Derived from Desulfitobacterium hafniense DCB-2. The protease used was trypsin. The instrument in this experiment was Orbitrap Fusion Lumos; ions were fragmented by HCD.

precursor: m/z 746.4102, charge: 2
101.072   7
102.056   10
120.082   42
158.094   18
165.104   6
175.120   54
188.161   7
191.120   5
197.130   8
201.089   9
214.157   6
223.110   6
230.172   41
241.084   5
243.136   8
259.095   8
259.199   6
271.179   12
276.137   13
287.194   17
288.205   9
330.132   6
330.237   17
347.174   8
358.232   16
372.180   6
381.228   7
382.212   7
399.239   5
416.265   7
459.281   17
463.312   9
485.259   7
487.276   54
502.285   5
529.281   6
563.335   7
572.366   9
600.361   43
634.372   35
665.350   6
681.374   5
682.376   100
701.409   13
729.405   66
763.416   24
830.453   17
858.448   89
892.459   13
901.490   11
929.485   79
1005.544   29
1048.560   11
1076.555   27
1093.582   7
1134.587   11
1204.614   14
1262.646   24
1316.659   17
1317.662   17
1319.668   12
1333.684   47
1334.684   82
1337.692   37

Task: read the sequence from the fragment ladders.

Precursor record: m/z 746.4102 | charge 2+ | neutral mass 1490.806 Da.

Stepping through the y ions from the C-terminus, beginning from water plus a proton (19.018):
y1 175.120: +156.102 = R
y2 288.205: +113.085 = L/I
y3 416.265: +128.060 = Q
y4 563.335: +147.070 = F
y5 634.372: +71.037 = A
y6 763.416: +129.044 = E
y7 892.459: +129.043 = E
y8 1005.544: +113.085 = L/I
y9 1134.587: +129.043 = E
From the last y ion up to MH+: 357.23 = possibly Q, or A + G, after taking off the terminal +229.16

b series read N-terminus first; origin at a proton (1.007):
b1 287.194: +286.187 = G with the terminal +229.16
b2 358.232: +71.038 = A
b3 487.276: +129.044 = E
b4 600.361: +113.085 = L/I
b5 729.405: +129.044 = E
b6 858.448: +129.043 = E
b7 929.485: +71.037 = A
b8 1076.555: +147.070 = F
b9 1204.614: +128.059 = Q
Gap between the last b ion and the whole peptide (MH+, less water): 269.19 = possibly L/I + R

The peptide comes out as [TMT6plex]-GAELEEAFQIR, calculated mass 1490.793 Da. The steps do not tell L from I, so the letters chosen there are not shown by the ladders.

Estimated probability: 99%
Fragment matches:
immonium Q 101.072
immonium E 102.056
immonium F 120.082
y1-17 158.094
y1 175.120
AE internal 201.089
tag ion 230.172
EE-18 internal 241.084
EL internal 243.136
EE internal 259.095
a1 259.199
y2-17 271.179
FQ internal 276.137
b1 287.194
y2 288.205
EEA internal 330.132
a2 330.237
AFQ internal 347.174
b2 358.232
ELE internal 372.180
y6^2+ 382.212
y3-17 399.239
y3 416.265
a3 459.281
b3 487.276
y4 563.335
a4 572.366
b4 600.361
y5 634.372
a5 701.409
b5 729.405
y6 763.416
a6 830.453
b6 858.448
y7 892.459
a7 901.490
b7 929.485
y8 1005.544
a8 1048.560
b8 1076.555
y9 1134.587
b9 1204.614